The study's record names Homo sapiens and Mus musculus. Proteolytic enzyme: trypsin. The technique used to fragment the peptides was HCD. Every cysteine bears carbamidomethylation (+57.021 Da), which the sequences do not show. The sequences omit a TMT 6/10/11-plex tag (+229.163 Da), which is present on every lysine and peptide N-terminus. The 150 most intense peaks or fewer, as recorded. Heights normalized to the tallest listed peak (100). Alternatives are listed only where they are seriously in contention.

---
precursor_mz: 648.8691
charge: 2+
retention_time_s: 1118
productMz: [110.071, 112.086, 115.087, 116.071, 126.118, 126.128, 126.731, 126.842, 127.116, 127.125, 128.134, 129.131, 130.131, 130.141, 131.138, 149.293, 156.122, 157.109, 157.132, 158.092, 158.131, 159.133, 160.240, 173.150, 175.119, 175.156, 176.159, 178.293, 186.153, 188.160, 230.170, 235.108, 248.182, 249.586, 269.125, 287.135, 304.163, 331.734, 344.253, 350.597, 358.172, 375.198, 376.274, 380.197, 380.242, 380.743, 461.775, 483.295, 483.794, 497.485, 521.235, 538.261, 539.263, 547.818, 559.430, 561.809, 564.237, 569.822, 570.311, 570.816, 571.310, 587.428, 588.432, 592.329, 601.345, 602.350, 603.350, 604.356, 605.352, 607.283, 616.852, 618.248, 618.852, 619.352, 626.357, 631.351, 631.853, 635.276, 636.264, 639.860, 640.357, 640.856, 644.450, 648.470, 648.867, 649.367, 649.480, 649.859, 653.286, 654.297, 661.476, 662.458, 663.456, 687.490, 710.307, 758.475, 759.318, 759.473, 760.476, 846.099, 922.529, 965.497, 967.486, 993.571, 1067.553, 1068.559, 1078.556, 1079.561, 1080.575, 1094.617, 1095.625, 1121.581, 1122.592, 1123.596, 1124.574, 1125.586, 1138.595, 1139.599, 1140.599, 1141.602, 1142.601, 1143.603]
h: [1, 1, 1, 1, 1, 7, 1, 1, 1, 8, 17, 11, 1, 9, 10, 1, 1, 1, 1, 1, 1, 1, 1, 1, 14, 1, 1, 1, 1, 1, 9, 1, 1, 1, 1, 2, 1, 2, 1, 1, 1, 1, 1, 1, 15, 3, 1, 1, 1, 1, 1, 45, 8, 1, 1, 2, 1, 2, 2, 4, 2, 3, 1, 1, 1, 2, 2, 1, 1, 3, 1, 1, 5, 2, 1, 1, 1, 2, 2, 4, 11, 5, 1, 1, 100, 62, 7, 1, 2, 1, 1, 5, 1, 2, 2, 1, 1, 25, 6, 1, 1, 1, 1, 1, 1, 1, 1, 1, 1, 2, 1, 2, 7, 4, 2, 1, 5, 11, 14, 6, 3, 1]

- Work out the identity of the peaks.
  y1 175.119, y2 304.163, y3 375.198, y4 538.261, y5 653.286, y6 710.307, b1 587.428, b2 644.450, b3 759.473, b4 922.529, b4++ 461.775, b5 993.571, b6++ 561.809, y1-H2O 157.109, y1-NH3 158.092, y2-NH3 287.135, y3-NH3 358.172, y4-NH3 521.235, y5-H2O 635.276, y5-NH3 636.264, a1 559.430, precursor-H2O++ 639.860, precursor-NH3++ 640.357, precursor++ 648.867, internal YA 235.108, Imm-R-NH3 112.086, whole tag 230.170, tag reporter 126.118, tag reporter 126.128, tag reporter 127.125, tag reporter 128.134, tag reporter 129.131, tag reporter 130.131, tag reporter 130.141, tag reporter 131.138, y4 isotope 539.263, b1 isotope 588.432, precursor-NH3++ isotope 640.856, precursor++ isotope 649.367, b3 isotope 760.476

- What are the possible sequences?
  KGN(deam)YAER, probability 99%

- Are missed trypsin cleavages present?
  missed=1; after K1.

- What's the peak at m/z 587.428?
  m/z 587.428, ion b1, the first residue (K), charge 1+.